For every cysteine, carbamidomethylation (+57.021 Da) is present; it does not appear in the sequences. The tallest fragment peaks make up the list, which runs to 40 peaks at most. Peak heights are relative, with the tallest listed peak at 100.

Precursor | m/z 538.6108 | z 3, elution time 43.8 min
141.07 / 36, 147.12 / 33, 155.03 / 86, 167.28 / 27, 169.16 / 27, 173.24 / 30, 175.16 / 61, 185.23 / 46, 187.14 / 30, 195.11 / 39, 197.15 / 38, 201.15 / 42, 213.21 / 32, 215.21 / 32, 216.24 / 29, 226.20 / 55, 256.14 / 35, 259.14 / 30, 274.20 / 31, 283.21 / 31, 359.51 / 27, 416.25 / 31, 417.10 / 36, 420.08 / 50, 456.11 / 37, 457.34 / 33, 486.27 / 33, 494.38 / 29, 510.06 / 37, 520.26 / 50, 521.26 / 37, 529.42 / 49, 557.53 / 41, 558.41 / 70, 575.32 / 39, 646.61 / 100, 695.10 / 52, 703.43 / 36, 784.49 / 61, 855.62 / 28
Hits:
1. PGAPPPNQAPHFEVR, 99%
Molecular formula: C73H108N22O20 | Calculated monoisotopic mass: 1612.8110 Da | Error: -0.3 ppm | Explained intensity: 31% | Cleavages seen: 7 of 14 | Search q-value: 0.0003 | Protein's organism: Deinococcus radiodurans
Identified fragments:
175.16 y(1)
274.20 y(2)
784.49 y(6)
855.62 y(7)
646.61 y(11)²⁺
695.10 y(12)²⁺
155.03 b(2)
226.20 b(3)
256.14 y(2)-H2O

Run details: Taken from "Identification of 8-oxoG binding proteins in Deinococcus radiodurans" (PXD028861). Source organism: Deinococcus radiodurans R1 = ATCC 13939 = DSM 20539. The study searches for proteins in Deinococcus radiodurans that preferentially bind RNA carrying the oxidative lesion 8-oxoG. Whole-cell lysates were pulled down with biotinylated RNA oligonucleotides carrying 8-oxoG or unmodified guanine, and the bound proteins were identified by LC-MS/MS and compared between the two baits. Recorded for this sample: strain: R1 (ATCC 13939); material: whole-cell lysate; genotype: wild type; treatment: 8-oxoG-modified RNA bait; medium: TGY; time: harvested at OD600 0.8; extract: RNA affinity pull-down eluate. The digesting enzyme was trypsin. The technique used to fragment the peptides was HCD. Low-resolution MS/MS; allow 0.5 m/z on fragment masses.